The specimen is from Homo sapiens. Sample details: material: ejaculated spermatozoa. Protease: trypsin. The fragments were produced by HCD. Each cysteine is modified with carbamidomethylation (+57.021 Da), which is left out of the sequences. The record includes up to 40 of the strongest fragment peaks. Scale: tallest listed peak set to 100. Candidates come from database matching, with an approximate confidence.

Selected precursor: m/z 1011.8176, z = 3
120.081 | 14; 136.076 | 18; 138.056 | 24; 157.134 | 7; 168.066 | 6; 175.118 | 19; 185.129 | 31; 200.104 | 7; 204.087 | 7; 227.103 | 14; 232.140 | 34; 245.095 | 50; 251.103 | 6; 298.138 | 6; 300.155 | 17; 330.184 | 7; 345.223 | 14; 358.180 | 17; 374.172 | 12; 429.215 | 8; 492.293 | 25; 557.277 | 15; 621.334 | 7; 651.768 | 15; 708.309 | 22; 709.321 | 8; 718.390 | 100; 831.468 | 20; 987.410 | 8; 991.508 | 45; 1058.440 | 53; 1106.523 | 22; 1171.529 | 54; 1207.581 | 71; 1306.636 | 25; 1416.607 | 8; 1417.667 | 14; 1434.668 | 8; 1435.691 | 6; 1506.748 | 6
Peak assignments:
* 175.118 = y1 +R
* 232.140 = y2 +G
* 345.223 = y3 +I
* 492.293 = y4 +F
* 621.334 = y5 +E
* 718.390 = y6 +P
* 831.468 = y7 +L
* 991.508 = y8 +C
* 1106.523 = y9 +D
* 1207.581 = y10 +T
* 1306.636 = y11 +V
* 185.129 = b2 +IA
* 300.155 = b3 +D
* 1058.440 = b9
* 1171.529 = b10 +I
* 708.309 = b12++ +PM[Oxidation]
* 1417.667 = y12-NH3
* 157.134 = a2
* 200.104 = internal AQ
* 227.103 = internal PE
* 245.095 = internal PM[Oxidation]
* 358.180 = internal IPM[Oxidation]
* 374.172 = internal PEF
* 429.215 = internal PM[Oxidation]IA
* 557.277 = internal PM[Oxidation]IAQ
* 120.081 = imm F
* 136.076 = imm Y
Proposed peptide: IADYDEVHDIPM[Oxidation]IAQVTDCLPEFIGR (secure)
Modifications: oxidation on M12
Cleavages seen: 16 of 25
Protein: LRP2-binding protein (LRP2BP, Q9P2M1)
Protein positions: 269-294
Organism: Homo sapiens
Order not fixed by the main ion series: I1-A2, Y4-D9, P11-M12, I13-Q15